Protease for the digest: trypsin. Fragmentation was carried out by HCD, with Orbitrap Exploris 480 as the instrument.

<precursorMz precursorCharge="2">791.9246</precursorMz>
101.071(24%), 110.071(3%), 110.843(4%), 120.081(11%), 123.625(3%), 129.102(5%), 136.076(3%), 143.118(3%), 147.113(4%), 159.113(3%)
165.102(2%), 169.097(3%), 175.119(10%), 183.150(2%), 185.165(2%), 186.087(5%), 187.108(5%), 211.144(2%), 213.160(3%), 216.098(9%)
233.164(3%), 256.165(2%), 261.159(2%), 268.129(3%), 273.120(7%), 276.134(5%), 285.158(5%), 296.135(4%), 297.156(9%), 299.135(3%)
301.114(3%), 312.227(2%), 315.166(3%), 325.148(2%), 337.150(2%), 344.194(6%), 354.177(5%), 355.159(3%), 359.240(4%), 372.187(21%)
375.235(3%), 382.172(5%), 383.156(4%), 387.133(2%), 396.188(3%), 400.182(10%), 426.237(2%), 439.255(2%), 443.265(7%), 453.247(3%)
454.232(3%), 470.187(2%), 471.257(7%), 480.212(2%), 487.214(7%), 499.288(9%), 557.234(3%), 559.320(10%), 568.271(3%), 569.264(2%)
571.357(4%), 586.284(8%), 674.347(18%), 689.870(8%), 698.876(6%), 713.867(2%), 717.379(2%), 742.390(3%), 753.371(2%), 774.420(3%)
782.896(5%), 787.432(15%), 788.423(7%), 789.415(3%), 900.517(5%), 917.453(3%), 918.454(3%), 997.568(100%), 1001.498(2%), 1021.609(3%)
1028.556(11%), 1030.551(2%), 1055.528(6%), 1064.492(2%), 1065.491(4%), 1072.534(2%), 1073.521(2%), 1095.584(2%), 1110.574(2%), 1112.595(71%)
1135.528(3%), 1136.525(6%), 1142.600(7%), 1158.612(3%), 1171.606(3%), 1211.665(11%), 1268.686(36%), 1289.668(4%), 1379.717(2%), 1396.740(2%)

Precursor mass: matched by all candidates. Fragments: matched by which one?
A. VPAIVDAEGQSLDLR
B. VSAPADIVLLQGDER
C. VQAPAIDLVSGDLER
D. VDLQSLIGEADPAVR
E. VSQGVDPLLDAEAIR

E fits best.

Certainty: high
Fragment ions: 175.119 = y1, 359.240 = y3, 559.320 = y5, 674.347 = y6, 787.432 = y7, 900.517 = y8, 997.568 = y9, 499.288 = y9^2, 1112.595 = y10, 1211.665 = y11, 1268.686 = y12, 1396.740 = y13, 698.876 = y13^2, 742.390 = y14^2, 187.108 = b2, 315.166 = b3, 372.187 = b4, 471.257 = b5, 586.284 = b6, 1379.717 = y13-NH3, 689.870 = y13-H2O^2, 169.097 = b2-H2O, 297.156 = b3-H2O, 354.177 = b4-H2O, 355.159 = b4-NH3, 453.247 = b5-H2O, 454.232 = b5-NH3, 568.271 = b6-H2O, 159.113 = a2, 344.194 = a4, 443.265 = a5, 183.150 = int(PL-CO), 186.087 = int(QG), 211.144 = int(PL), 216.098 = int(SQ), 273.120 = int(SQG), 285.158 = int(QGV), 400.182 = int(QGVD), 439.255 = int(DPLL), 101.071 = imm. Q
Another precursor seems to contribute: GIFQAM(ox)EGC(cam)PVTVR [z=2] - 375.235 = y3, 571.357 = y5, 917.453 = y8, 1064.492 = y9, 1135.528 = y10